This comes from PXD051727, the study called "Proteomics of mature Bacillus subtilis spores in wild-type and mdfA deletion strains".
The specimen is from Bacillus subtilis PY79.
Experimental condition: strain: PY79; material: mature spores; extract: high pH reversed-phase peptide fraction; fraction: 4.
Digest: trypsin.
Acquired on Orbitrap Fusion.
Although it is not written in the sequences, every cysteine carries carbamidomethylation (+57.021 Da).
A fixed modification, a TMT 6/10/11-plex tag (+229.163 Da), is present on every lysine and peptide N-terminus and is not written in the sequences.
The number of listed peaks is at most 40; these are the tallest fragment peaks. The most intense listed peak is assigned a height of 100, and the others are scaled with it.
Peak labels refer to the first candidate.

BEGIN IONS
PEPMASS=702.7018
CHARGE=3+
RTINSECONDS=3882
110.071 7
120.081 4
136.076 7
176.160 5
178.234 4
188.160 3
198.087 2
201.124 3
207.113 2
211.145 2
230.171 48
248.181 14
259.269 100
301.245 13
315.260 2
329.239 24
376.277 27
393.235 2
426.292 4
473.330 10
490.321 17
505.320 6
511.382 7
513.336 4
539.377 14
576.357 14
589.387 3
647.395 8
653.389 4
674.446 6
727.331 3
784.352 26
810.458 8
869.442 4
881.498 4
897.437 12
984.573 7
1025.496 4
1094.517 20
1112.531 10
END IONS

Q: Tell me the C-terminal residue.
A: Lysine, i.e. K.

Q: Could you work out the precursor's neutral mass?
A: Result 2105.084 Da; calc: (m/z − 1.00728) × 3.

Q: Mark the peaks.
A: y1 = 376.277; y2 = 505.320; y3 = 576.357; y4 = 647.395; y5 = 810.458; y6 = 881.498; b1 = 393.235; b4 = 727.331; b5 = 784.352; b6 = 897.437; b7 = 1025.496; b8 = 1112.531; b8-H2O = 1094.517; a6 = 869.442; imm Y = 136.076; tag ion = 230.171

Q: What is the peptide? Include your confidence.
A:
1) YCSSGLQSIAYAAEK | 0.99

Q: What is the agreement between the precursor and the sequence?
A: Taking 702.7029 as the calculated m/z, the error equals -1.6 ppm.

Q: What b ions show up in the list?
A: b1, b4, b5, b6, b7 and b8.

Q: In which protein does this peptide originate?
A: 3-ketoacyl-CoA thiolase (fadA, O32177), residues 89 to 103.